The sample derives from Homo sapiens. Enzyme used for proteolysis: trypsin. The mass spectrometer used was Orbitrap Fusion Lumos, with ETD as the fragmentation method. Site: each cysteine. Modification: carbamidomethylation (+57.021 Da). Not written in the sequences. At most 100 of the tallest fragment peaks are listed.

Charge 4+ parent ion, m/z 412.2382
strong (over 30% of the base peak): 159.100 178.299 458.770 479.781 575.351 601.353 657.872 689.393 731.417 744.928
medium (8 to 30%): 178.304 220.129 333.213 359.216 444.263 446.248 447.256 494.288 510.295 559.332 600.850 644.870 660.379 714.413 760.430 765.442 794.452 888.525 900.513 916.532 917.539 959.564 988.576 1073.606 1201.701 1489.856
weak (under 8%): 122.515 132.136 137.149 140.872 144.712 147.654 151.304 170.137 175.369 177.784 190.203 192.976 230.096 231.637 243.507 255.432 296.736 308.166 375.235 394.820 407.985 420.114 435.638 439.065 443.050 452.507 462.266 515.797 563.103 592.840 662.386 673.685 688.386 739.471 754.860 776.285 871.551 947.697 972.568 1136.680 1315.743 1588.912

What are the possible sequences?
TTINKNARATLSSIR - confident

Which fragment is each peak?
159.100 → z1
220.129 → c2
333.213 → c3
359.216 → z3
375.235 → y3
444.263 → z8++
446.248 → z4
447.256 → c4
458.770 → c8++
462.266 → y4
479.781 → z9++
494.288 → c9++
510.295 → z14+++
559.332 → z5
575.351 → c5
600.850 → z11++
601.353 → c11++
644.870 → c12++
657.872 → z12++
660.379 → z6
688.386 → c13++
689.393 → c6
714.413 → z13++
731.417 → z7
744.928 → c14++
760.430 → c7
888.525 → z8+H
916.532 → c8
917.539 → c8 iso1
959.564 → z9+H
1073.606 → z10+H
1201.701 → c11
1315.743 → z12+H

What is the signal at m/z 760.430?
m/z: 760.430 | Ion: c7 | Description: the first 7 residues (TTINKNA), charge 1+

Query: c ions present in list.
c2, c3, c4, c5, c6, c7, c8, c9, c11, c12, c13 and c14.

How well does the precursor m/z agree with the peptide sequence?
With a calculated m/z of 412.2391, the error comes to -2.1 ppm.

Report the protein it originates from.
Large ribosomal subunit protein eL28 (RPL28, P46779), residues 80 to 94.